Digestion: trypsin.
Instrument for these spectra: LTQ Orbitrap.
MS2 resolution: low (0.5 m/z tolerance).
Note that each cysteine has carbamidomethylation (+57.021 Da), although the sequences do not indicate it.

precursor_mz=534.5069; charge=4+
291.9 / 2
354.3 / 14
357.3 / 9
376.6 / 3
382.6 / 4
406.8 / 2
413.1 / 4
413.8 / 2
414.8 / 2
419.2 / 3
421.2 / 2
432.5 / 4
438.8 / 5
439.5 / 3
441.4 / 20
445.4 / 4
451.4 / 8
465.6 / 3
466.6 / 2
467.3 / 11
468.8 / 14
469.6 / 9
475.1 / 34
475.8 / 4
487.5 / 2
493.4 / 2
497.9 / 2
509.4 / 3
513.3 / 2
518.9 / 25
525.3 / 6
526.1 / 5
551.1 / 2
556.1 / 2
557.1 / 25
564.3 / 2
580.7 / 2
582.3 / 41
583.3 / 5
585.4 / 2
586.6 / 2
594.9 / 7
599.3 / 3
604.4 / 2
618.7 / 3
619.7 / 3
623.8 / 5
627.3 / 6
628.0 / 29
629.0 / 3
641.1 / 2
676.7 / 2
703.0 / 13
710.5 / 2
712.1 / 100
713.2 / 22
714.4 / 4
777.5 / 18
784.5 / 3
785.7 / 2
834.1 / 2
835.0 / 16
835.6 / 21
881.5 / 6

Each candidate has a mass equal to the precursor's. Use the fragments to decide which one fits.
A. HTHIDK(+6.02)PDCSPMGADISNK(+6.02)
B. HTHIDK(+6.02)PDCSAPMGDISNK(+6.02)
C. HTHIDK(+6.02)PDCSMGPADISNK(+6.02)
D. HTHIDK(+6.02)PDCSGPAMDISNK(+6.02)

Result: D, HTHIDK(+6.02)PDCSGPAMDISNK(+6.02).

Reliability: high, 99%
Explained peaks: 712.1 [b13++]; 582.3 [y5]; 475.1 [b13+++]; 628.0 [b11++]; 518.9 [b14+++]; 557.1 [b15+++]; 441.4 [y8++]; 777.5 [b14++]; 835.0 [b15++]; 354.3 [y3]; 703.0 [b13-H2O++]; 467.3 [y4]; 357.3 [y6++]; 451.4 [b12+++]; 881.5 [y8]; 583.3 [y5 M+1]; 599.3 [b10++]; 784.5 [y7]